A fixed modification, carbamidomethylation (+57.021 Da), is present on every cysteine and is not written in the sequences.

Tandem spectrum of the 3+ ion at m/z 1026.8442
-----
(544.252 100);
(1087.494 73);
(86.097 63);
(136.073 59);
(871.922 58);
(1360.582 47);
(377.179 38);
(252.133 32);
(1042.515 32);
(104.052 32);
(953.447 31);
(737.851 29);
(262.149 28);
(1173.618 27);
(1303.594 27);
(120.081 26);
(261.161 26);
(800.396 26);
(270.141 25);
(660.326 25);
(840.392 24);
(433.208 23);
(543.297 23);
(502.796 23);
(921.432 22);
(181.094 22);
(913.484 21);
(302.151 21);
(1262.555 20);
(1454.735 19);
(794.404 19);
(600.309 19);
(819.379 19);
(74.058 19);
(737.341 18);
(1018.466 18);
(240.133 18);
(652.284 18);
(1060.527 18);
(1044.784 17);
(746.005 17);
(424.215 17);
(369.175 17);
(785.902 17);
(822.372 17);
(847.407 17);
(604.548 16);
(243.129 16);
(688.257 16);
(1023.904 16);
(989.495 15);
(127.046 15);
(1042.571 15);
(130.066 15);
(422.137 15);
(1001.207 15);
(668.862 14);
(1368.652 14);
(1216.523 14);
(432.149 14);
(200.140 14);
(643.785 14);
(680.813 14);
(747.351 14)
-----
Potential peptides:
* AMVLQGAEILFYPTAIGSEPQDQELDSR (firm)
Modified residues: none
Elemental formula: C135H212N34O46S
Calculated mass: 3077.5016 Da
Mass error: +3.0 ppm
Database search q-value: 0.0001
From protein: N-carbamoylputrescine amidase (L484_022327, W9QRK3)
Protein positions: 354-381
Assigned peaks: immonium L/I at 86.097, immonium M at 104.052, immonium F at 120.081, immonium Y at 136.073, internal-PTA-H2O at 252.133, y2 at 262.149, internal-PTA at 270.141, b3 at 302.151, y3 at 377.179, internal-YPTA at 433.208, b5 at 543.297, y9 2+ at 544.252, b6 at 600.309, y11-NH3 2+ at 643.785, y11 2+ at 652.284, y12 2+ at 680.813, y13 2+ at 737.341, y6 at 747.351, b8 at 800.396, y16 2+ at 871.922, b9 at 913.484, y17 2+ at 953.447, y18-NH3 2+ at 1018.466, y9 at 1087.494, b11 at 1173.618, y10 at 1216.523, y11 at 1303.594, y12 at 1360.582

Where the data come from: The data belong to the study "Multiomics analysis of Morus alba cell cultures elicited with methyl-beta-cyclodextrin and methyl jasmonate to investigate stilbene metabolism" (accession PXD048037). Sample: Morus alba. Lyophilized cells washed, phenol protein extraction, methanol/ammonium acetate precipitation, trypsin digestion, C18 cleanup; Agilent 1290 UHPLC with AdvanceBio Peptide mapping column, 3-40% ACN gradient, 6550 iFunnel Q-TOF, Auto MS/MS top 20, label-free. Conditions of this sample: material: suspension culture cells; extract: total protein, phenol extraction, tryptic digest. Digestion of the proteins employed trypsin. Precursors were fragmented using CID; instrument: 6550 iFunnel Q-TOF LC/MS.